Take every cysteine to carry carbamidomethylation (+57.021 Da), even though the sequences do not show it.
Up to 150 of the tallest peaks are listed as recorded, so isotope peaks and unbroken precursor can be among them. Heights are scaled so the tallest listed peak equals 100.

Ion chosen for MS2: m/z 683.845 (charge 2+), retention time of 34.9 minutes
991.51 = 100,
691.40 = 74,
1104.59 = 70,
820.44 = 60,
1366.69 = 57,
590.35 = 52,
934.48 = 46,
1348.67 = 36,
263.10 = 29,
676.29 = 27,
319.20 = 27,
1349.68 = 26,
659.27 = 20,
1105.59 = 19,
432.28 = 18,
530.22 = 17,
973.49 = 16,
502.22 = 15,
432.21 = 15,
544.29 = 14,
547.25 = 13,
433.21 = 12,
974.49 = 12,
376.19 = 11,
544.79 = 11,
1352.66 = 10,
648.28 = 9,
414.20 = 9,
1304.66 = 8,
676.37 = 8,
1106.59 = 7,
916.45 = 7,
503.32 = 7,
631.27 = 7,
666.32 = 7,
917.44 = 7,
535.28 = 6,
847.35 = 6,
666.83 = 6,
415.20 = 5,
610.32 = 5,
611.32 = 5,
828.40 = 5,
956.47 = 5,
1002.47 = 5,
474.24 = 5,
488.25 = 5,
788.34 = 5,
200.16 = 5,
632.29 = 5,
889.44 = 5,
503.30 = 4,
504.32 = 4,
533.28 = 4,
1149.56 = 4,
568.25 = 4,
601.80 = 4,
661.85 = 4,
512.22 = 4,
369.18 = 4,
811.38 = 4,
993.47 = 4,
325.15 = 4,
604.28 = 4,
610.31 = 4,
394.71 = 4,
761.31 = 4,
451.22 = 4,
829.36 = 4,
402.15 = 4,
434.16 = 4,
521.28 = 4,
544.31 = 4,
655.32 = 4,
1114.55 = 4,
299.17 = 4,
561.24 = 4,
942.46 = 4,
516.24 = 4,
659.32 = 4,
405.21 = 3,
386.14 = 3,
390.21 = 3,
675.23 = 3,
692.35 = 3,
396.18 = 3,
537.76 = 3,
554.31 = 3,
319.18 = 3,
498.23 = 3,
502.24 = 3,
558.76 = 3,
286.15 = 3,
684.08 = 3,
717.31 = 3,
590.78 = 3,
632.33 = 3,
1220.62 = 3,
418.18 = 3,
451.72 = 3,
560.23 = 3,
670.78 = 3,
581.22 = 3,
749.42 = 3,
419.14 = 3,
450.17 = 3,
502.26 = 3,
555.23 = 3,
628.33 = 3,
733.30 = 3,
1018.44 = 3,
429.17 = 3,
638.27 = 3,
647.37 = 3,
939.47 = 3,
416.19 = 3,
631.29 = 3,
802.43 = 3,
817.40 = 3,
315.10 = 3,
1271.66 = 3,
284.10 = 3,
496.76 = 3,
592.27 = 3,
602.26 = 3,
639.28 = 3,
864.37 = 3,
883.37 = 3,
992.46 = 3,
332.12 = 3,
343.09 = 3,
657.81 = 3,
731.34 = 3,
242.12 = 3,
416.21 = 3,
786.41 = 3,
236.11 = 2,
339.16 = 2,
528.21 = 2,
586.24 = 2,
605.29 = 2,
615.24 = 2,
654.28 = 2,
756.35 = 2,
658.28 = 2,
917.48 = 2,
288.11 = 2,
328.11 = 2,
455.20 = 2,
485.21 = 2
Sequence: FDLGNETSALTAK
P(correct): 99%
Not ruled out: none in contention
PTMs: none
Calculated monoisotopic mass: 1365.6776 Da
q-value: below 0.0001
Protein match: DNA topoisomerase 1 (topA, A0A0H3CA12)
Location: 221-233
Neutral mass: 1365.675 Da
Marked peaks:
263.10	b2
319.20	y3
376.19	b3
414.20	internal LGNE
432.28	y4
503.32	y5
504.32	y5 isotope
530.22	b5-NH3
544.29	y11-NH3++
544.79	y11-NH3++ isotope
547.25	b5
590.35	y6
601.80	y12-NH3++
610.31	y12++
658.28	b6-H2O
659.27	b6-NH3
676.29	b6
691.40	y7
802.43	y8-H2O
820.44	y8
847.35	b8-NH3
864.37	b8
917.44	y9-NH3
934.48	y9
973.49	y10-H2O
974.49	y10-H2O isotope
991.51	y10
1104.59	y11
1105.59	y11 isotope
1106.59	y11 2nd isotope
1149.56	b11
1366.69	parent

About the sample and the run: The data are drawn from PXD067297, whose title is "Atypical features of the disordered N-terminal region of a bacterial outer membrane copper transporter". Origin (species): Caulobacter vibrioides NA1000. The sample: strain: NA1000; medium: PYE. The proteins had been digested by trypsin. The instrument in this experiment was timsTOF Pro.